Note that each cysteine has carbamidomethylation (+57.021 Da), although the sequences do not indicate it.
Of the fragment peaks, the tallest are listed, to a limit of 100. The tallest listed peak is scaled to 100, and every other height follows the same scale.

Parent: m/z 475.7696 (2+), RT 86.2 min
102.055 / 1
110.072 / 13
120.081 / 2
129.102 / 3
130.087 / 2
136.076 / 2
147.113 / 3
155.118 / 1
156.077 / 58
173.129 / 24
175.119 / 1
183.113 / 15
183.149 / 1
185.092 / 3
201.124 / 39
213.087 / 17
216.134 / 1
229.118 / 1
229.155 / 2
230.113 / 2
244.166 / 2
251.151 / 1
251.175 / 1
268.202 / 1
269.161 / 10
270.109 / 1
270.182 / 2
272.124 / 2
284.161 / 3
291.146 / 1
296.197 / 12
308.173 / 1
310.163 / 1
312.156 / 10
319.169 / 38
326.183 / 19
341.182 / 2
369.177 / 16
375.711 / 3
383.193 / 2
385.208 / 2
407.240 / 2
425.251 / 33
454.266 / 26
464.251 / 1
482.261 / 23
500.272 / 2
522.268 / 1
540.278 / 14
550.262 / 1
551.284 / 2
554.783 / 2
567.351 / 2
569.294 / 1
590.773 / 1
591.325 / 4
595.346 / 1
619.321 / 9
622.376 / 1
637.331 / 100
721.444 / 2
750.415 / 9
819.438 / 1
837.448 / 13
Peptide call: ISIPDVGLH - 99%
Modified residues: none | Elemental formula: C43H71N11O13 | Theoretical neutral mass: 949.5233 Da | Precursor error: +1.4 ppm | Share of listed intensity explained: 86% | Protein match: Neuroblast differentiation-associated protein AHNAK (AHNAK, Q09666) | Observed mass: 949.525 Da | Residues whose order the peaks leave open: none
Labelled peaks:
- imm H, 110.072
- y1, 156.077
- a2, 173.129
- b2-H2O, 183.113
- int(PD-CO), 185.092
- b2, 201.124
- int(PD), 213.087
- y2-H2O, 251.151
- y2, 269.161
- int(VGL), 270.182
- int(DVG), 272.124
- b3-H2O, 296.197
- y3-H2O, 308.173
- y6-H2O^2+, 310.163
- int(PDV), 312.156
- y6^2+, 319.169
- y3, 326.183
- int(PDVG), 369.177
- y7^2+, 375.711
- int(DVGL), 385.208
- y4-H2O, 407.240
- y4, 425.251
- int(PDVGL), 482.261
- y5-H2O, 522.268
- y5, 540.278
- y6-H2O, 619.321
- y6, 637.331
- y7, 750.415
- y8-H2O, 819.438
- y8, 837.448

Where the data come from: The sample analysed here came from Homo sapiens. Sample conditions: material: saliva; clinical group: healthy; fraction: 7. The method of fragmentation was HCD.